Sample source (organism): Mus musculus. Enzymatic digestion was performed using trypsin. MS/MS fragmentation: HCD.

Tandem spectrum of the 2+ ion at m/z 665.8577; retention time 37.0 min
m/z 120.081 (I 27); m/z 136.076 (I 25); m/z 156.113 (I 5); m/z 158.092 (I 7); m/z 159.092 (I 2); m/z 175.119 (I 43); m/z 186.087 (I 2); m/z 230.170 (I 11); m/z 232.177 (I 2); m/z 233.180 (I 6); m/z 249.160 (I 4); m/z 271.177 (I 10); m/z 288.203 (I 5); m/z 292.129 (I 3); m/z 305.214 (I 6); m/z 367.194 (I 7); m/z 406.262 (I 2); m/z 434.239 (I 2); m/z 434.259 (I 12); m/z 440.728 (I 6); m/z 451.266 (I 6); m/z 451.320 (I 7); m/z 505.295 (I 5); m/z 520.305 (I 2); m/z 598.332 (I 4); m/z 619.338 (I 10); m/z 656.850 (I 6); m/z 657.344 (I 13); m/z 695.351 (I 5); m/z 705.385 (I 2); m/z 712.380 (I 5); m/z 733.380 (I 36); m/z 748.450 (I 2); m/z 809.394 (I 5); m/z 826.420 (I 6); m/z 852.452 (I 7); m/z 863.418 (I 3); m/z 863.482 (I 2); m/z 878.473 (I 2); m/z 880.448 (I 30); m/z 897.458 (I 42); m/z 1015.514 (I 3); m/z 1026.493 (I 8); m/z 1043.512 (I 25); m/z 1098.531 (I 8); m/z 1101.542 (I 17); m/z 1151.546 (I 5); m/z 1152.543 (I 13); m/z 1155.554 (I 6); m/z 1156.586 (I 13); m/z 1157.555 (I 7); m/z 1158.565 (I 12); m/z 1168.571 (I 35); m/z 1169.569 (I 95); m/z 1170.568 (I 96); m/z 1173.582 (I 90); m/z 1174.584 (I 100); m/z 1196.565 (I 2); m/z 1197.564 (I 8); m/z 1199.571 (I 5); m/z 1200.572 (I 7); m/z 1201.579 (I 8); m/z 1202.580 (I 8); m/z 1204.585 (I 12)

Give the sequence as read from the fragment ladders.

The neutral mass of the precursor (m/z 665.8577, 2+) is 1329.701 Da.

The y-ion series, read from the C-terminus, with a start of 19.018 (water plus a proton):
y1 175.119: +156.101 = R
y2 288.203: +113.084 = L/I
y3 451.266: +163.063 = Y
y4 598.332: +147.066 = F
y5 712.380: +114.048 = N
y6 826.420: +114.040 = N
y7 897.458: +71.038 = A
Mass difference, last y ion to MH+: 433.25 = E with the terminal +304.21

The b series goes from the N-terminus, and its starting value is a proton (1.007):
b1 434.259: +433.252 = E with the terminal +304.21
b2 505.295: +71.036 = A
b3 619.338: +114.043 = N
b4 733.380: +114.042 = N
b5 880.448: +147.068 = F
b6 1043.512: +163.064 = Y
b7 1156.586: +113.074 = L/I
From the final b ion to the full peptide (MH+, water subtracted): 156.11 = R

(tmtpro)-EANNFYIR, calculated mass 1329.700 Da, is the peptide that was matched. The masses do not tell L from I, so that choice is not read from the ladders.

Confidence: 0.99
Annotated peaks: 120.081 is immonium F; 136.076 is immonium Y; 158.092 is y1-NH3; 175.119 is y1; 271.177 is y2-NH3; 288.203 is y2; 305.214 is intact tag; 406.262 is a1; 434.239 is y3-NH3; 434.259 is b1; 451.266 is y3; 505.295 is b2; 598.332 is y4; 619.338 is b3; 656.850 is parent-H2O++; 657.344 is parent-NH3++; 695.351 is y5-NH3; 705.385 is a4; 712.380 is y5; 733.380 is b4; 809.394 is y6-NH3; 826.420 is y6; 852.452 is a5; 863.418 is b5-NH3; 880.448 is b5; 897.458 is y7; 1015.514 is a6; 1026.493 is b6-NH3; 1043.512 is b6; 1156.586 is b7